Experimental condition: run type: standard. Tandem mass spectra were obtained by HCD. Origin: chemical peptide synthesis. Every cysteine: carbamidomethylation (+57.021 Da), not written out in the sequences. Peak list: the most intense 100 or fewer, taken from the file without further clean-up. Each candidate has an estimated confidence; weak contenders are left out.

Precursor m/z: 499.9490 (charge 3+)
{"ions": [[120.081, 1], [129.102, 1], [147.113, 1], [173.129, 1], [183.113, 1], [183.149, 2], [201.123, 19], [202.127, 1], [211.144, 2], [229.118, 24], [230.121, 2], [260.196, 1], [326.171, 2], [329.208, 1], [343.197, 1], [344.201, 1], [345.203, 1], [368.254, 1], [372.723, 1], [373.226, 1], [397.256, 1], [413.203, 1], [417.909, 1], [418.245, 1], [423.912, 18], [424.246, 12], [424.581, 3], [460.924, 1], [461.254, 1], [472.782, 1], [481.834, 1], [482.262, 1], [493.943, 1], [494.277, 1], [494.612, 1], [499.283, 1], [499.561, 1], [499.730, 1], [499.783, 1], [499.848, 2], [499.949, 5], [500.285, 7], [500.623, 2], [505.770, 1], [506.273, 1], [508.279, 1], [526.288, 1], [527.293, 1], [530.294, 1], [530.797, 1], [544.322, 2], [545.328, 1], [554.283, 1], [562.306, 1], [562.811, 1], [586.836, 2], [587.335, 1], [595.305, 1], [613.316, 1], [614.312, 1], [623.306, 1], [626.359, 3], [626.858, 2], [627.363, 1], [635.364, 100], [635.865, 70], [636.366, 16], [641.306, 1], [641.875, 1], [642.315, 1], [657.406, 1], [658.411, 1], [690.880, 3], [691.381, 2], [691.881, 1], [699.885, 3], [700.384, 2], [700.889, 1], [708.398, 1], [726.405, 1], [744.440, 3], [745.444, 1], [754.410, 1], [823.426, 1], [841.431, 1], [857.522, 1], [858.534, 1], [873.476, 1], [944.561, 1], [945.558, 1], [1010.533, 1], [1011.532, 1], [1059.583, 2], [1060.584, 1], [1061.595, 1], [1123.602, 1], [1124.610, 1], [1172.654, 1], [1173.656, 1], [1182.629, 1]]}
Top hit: VEPLDSLSLFHLK [0.99]
Modifications: none; Elemental formula: C70H112N16O20; Monoisotopic mass: 1496.8239 Da; Mass error: +0.9 ppm; Cleavages seen: 12 of 12; Measured neutral mass: 1496.825 Da; Residues whose order the peaks leave open: none
Fragment assignments: 635.364 is y11++, 635.865 is y11++ isotope, 229.118 is b2, 201.123 is a2, 423.912 is y11+++, 636.366 is y11++ 2nd isotope, 424.246 is y11+++ isotope, 500.285 is prec+++ isotope, 499.949 is prec+++, 744.440 is y6, 699.885 is y12++, 424.581 is y11+++ 2nd isotope, 626.359 is y11-H2O++, 690.880 is y12-H2O++, 1059.583 is y9, 691.381 is y12-H2O++ isotope, 230.121 is b2 isotope, 544.322 is y4, 700.384 is y12++ isotope, 211.144 is internal-PL, 626.858 is y11-H2O++ isotope, 326.171 is b3, 183.149 is internal-PL-CO, 586.836 is y10++, 500.623 is prec+++ 2nd isotope, 202.127 is a2 isotope, 745.444 is y6 isotope, 1060.584 is y9 isotope, 530.294 is y9++, 657.406 is y5, 494.277 is prec-NH3+++, 493.943 is prec-H2O+++, 413.203 is internal-PLDS, 587.335 is y10++ isotope, 944.561 is y8, 526.288 is a5, 260.196 is y2, 372.723 is y6++, 691.881 is y12-H2O++ 2nd isotope, 530.797 is y9++ isotope, 545.328 is y4 isotope, 627.363 is y11-H2O++ 2nd isotope, 397.256 is y3, 613.316 is internal-PLDSLS, 147.113 is y1, 700.889 is y12++ 2nd isotope, 373.226 is y6++ isotope, 945.558 is y8 isotope, 857.522 is y7, 472.782 is y8++, 658.411 is y5 isotope, 623.306 is b6-H2O, 329.208 is y5++, 1061.595 is y9 2nd isotope, 120.081 is imm(F), 841.431 is b8, 527.293 is a5 isotope, 823.426 is b8-H2O, 129.102 is y1-H2O, 554.283 is b5, 494.612 is prec-NH3+++ isotope